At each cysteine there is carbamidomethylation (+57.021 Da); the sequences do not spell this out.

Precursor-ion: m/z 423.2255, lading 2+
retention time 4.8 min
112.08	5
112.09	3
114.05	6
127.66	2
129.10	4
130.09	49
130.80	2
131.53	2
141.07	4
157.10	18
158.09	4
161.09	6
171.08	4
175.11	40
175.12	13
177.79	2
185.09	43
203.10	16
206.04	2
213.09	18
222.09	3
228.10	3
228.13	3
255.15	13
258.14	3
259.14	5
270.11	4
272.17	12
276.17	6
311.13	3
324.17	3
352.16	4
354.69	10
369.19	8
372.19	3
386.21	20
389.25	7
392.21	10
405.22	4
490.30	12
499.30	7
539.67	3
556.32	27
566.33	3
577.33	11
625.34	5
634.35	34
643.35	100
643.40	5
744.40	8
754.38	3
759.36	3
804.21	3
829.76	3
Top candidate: TTSGINPR
Confidence in the match: firm, 99%
Backbone bonds with an ion: 7 of 7
Observed mass: 844.436 Da
Assignments:
immonium R-NH3 112.09
y1-NH3 158.09
a2 175.11
y1 175.12
b2-H2O 185.09
b2 203.10
int IN 228.13
y2-NH3 255.15
int SGI 258.14
y2 272.17
y3-NH3 369.19
int SGIN 372.19
y3 386.21
y4 499.30
y5 556.32
y6-H2O 625.34
y6 643.35
y7 744.40

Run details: The digesting enzyme was trypsin. Analysis was carried out on Q Exactive.